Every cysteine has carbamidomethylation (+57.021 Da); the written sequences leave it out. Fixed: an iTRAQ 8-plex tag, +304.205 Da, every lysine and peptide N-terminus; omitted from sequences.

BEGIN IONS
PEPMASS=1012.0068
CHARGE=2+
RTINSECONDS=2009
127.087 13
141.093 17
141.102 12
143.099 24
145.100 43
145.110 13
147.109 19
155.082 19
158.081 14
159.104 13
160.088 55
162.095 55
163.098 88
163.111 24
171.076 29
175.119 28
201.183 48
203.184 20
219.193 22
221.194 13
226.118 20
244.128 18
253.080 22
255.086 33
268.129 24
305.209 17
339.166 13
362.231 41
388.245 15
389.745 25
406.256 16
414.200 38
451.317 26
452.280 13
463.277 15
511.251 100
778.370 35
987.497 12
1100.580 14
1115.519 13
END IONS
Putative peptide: FGQGVDNAAGQAGNEAGR
Match probability: 0.60
Next best: SFRDLRNFTEM[Oxidation]MR (prob. 0.10); none of these (prob. 0.30)
Fragment assignments (best match):
175.119  y1
452.280  b1
1115.519  y12

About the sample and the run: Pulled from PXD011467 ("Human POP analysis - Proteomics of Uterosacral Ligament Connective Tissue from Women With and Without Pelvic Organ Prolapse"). Taxonomy: Homo sapiens. Sample conditions: material: uterosacral ligament connective tissue. Digested with trypsin. Mass spectrometer: Q Exactive.